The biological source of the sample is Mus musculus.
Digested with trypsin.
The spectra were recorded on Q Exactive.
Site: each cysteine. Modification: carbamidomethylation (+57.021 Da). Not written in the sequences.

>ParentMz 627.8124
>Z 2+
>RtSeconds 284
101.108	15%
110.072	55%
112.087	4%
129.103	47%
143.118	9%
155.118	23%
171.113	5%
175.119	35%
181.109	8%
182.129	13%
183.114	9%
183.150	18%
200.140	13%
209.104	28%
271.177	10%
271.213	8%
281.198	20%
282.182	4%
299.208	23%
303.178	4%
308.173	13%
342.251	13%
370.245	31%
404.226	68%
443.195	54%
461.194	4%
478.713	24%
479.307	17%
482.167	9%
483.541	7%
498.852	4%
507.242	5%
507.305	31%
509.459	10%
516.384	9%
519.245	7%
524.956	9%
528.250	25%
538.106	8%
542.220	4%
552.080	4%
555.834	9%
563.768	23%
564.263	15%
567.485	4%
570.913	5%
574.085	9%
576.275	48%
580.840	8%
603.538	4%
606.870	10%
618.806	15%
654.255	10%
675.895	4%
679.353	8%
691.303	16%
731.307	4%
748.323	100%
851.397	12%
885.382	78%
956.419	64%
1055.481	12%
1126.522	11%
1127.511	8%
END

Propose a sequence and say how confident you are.
KAVAHGDGDTQR
How sure: 99%
Alternatives: nothing close

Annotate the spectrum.
ion	m/z
a1	101.108
immonium H	110.072
immonium R-NH3	112.087
AV-CO internal	143.118
AV internal	171.113
y1	175.119
AH-CO internal	181.109
b2-H2O	182.129
b2-NH3	183.114
b2	200.140
AH internal	209.104
a3	271.213
b3-H2O	281.198
b3-NH3	282.182
b3	299.208
y2	303.178
VAH internal	308.173
a4	342.251
b4	370.245
y3	404.226
y8++	443.195
y9++	478.713
a5	479.307
b5	507.305
y10++	528.250
y11++	563.768
y5	576.275
prec-H2O++	618.806
b7	679.353
y6	691.303
y7	748.323
b9	851.397
y8	885.382
y9	956.419
y10	1055.481
y11	1126.522

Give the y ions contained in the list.
y1, y2, y3, y5, y6, y7, y8, y9, y10 and y11.

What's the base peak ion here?
The ion y7 accounts for m/z 748.323: the last 7 residues (GDGDTQR), charge 1+.

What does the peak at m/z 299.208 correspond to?
The m/z 299.208 peak is b3, meaning the first 3 residues (KAV), charge 1+.